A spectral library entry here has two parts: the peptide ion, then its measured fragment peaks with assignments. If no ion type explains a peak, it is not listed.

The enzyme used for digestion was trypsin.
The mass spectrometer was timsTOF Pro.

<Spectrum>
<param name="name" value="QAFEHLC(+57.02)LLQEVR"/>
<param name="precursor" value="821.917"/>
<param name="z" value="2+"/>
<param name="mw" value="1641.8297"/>
<MZ>813.403 812.910 917.478 722.871 613.273 531.279 644.370 722.367 584.313 757.446 726.348 1030.561 709.326 595.255 1296.658 596.234 869.353 403.222 274.184 649.334 458.196 347.172 648.834 330.141</MZ>
<y>1.00 0.28 0.20 0.15 0.12 0.10 0.09 0.09 0.07 0.07 0.06 0.06 0.05 0.05 0.04 0.04 0.03 0.03 0.03 0.03 0.03 0.03 0.03 0.03</y>
<annotation>"precursor-NH3++" "precursor-H2O++" "y7" "y11++ 13C" "b5" "y4" "y5" "y11++" "y9++" "y6" "b6" "y8" "b6-NH3" "b5-H2O" "y10" "b5-NH3" "b7-NH3" "y3" "y2" "y10++ 13C" "b4-H2O" "b3" "y10++" "b3-NH3"</annotation>
</Spectrum>
Probability correct: 99%

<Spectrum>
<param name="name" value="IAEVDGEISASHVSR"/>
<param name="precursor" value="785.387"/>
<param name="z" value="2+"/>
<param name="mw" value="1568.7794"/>
<MZ>743.369 856.455 1157.538 693.327 1042.510 585.305 656.338 714.322 314.168 628.812 729.349 528.259 728.846 413.236 498.274 827.403 521.769 1256.607 686.332 585.282 361.215 776.884 719.843 776.387 385.239 579.272 401.161 684.322 696.314 1140.516 262.148 500.264 415.181 839.416 619.801</MZ>
<y>1.00 0.63 0.52 0.42 0.42 0.31 0.30 0.29 0.22 0.21 0.21 0.20 0.19 0.18 0.17 0.13 0.10 0.10 0.08 0.08 0.07 0.07 0.06 0.06 0.06 0.05 0.05 0.04 0.04 0.04 0.04 0.03 0.03 0.03 0.03</y>
<annotation>"y7" "y8" "y11" "y13++" "y10" "y5" "y6" "b7" "b3" "y12++" "y14++ 13C" "b5" "y14++" "b4" "y4" "b8" "y10++" "y12" "a7" "b6" "y3" "precursor-NH3++" "y14-H2O++" "precursor-H2O++" "a4" "y11++" "int EVDG" "y13-H2O++" "b7-H2O" "y11-NH3" "y2" "a5" "int AEVD" "y8-NH3" "y12-H2O++"</annotation>
</Spectrum>
Probability correct: 99%

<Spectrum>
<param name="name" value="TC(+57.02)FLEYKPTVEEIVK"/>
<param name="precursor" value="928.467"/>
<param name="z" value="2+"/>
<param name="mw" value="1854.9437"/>
<MZ>651.271 914.507 409.159 1205.668 814.341 617.347 262.081 488.306 805.884 522.236 611.296 797.929 796.326 942.449 919.970</MZ>
<y>1.00 0.70 0.59 0.49 0.44 0.40 0.22 0.20 0.19 0.19 0.18 0.15 0.14 0.12 0.12</y>
<annotation>"b5" "y8" "b3" "y10" "b6" "y5" "b2" "y4" "b13++" "b4" "b10-H2O++" "y13++" "b6-H2O" "b7" "precursor-NH3++"</annotation>
</Spectrum>
Probability correct: 99%

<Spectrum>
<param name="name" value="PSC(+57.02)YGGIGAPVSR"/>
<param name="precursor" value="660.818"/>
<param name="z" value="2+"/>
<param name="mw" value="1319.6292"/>
<MZ>586.323 813.444 756.421 699.402 1136.547 345.118 604.210 1223.568 863.358 976.501 438.138 327.108 458.263 652.317 651.818</MZ>
<y>1.00 0.83 0.36 0.30 0.24 0.22 0.18 0.17 0.16 0.14 0.13 0.13 0.10 0.10 0.10</y>
<annotation>"y6" "y9" "y8" "y7" "y11" "b3" "b6-H2O" "y12" "b9" "y10" "int C(+57.02)YGG" "b3-H2O" "y4" "precursor-H2O++ 13C" "precursor-H2O++"</annotation>
</Spectrum>
Probability correct: 99%